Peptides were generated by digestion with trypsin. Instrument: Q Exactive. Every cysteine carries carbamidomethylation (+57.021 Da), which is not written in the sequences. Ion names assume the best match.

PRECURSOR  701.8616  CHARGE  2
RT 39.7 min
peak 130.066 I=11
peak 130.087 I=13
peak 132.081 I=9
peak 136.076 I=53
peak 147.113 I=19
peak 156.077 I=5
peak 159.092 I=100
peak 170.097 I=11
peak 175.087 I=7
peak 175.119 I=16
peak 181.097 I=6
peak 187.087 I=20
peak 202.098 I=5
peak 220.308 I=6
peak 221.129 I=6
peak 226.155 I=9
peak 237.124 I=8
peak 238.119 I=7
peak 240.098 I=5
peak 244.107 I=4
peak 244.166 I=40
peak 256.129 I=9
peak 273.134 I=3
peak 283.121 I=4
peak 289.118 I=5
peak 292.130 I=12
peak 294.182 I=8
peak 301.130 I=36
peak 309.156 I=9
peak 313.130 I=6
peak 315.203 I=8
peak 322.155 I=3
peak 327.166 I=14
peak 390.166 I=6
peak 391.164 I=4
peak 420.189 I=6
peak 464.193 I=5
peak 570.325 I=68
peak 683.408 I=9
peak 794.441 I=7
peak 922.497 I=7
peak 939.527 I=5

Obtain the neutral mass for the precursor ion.
1401.709 Da, the result of (m/z minus 1.00728) times 2.

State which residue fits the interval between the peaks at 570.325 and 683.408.
The difference is 113.083, which corresponds to leucine or isoleucine (L/I), residue mass 113.084.

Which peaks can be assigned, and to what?
- y(1), 147.113
- y(2), 244.166
- y(3), 315.203
- y(6), 570.325
- y(7), 683.408
- y(9), 939.527
- b(3), 301.130
- b(4), 464.193
- y(1)-NH3, 130.087
- y(2)-H2O, 226.155
- y(8)-NH3, 794.441
- y(9)-NH3, 922.497
- b(3)-H2O, 283.121
- a(3), 273.134
- PGT-H2O internal, 238.119
- GW internal, 244.107
- PGT internal, 256.129
- YQ internal, 292.130
- PGTA internal, 327.166
- YQQ internal, 420.189
- immonium Y, 136.076
- immonium W, 159.092

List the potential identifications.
{"GGWYQQIPGTAPK": "99%"}

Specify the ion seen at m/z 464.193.
The peak at m/z 464.193 is the ion b(4), which here means the first 4 residues (GGWY), charge 1+.

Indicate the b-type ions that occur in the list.
b3 and b4.

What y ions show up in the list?
y1, y2, y3, y6, y7 and y9.

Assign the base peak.
The peak at m/z 159.092 comes from immonium W, that is, the immonium ion of tryptophan.